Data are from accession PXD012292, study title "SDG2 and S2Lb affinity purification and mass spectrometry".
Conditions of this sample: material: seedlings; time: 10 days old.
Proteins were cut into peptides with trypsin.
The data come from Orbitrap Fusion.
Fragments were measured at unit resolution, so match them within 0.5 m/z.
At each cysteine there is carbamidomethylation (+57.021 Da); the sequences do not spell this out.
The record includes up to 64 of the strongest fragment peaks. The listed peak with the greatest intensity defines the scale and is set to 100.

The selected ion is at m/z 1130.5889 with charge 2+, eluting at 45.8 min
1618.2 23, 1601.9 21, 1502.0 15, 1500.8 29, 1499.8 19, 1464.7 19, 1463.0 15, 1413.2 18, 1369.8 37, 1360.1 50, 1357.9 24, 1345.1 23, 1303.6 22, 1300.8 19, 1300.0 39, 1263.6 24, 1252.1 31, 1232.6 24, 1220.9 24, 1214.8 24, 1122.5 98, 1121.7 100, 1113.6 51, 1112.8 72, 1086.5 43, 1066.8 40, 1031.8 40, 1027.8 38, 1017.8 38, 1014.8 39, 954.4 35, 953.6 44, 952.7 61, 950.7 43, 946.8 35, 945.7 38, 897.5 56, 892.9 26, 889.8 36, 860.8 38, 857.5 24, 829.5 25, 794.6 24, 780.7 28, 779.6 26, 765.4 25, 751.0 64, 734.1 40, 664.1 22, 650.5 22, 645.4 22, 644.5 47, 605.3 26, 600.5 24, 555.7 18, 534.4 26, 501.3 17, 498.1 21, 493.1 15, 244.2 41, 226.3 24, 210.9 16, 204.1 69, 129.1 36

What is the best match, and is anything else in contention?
{"KPTSSVDADITGGSTLSSQALPK": "98%"}

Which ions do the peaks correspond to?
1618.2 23 [b17], 1601.9 21 [none], 1502.0 15 [none], 1500.8 29 [none], 1499.8 19 [none], 1464.7 19 [none], 1463.0 15 [none], 1413.2 18 [none], 1369.8 37 [none], 1360.1 50 [y14], 1357.9 24 [none], 1345.1 23 [none], 1303.6 22 [none], 1300.8 19 [none], 1300.0 39 [none], 1263.6 24 [none], 1252.1 31 [none], 1232.6 24 [none], 1220.9 24 [none], 1214.8 24 [none], 1122.5 98 [none], 1121.7 100 [precursor-H2O++], 1113.6 51 [none], 1112.8 72 [none], 1086.5 43 [none], 1066.8 40 [y22++], 1031.8 40 [y10], 1027.8 38 [none], 1017.8 38 [none], 1014.8 39 [b10], 954.4 35 [none], 953.6 44 [none], 952.7 61 [b20++], 950.7 43 [none], 946.8 35 [none], 945.7 38 [none], 897.5 56 [none], 892.9 26 [none], 889.8 36 [none], 860.8 38 [none], 857.5 24 [none], 829.5 25 [none], 794.6 24 [none], 780.7 28 [none], 779.6 26 [none], 765.4 25 [none], 751.0 64 [none], 734.1 40 [none], 664.1 22 [none], 650.5 22 [none], 645.4 22 [none], 644.5 47 [none], 605.3 26 [none], 600.5 24 [b6], 555.7 18 [none], 534.4 26 [none], 501.3 17 [b5], 498.1 21 [none], 493.1 15 [none], 244.2 41 [y2], 226.3 24 [b2], 210.9 16 [none], 204.1 69 [none], 129.1 36 [none]

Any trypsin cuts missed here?
Missed cleavages: none.

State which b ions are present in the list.
b2, b5, b6, b10, b17 and b20.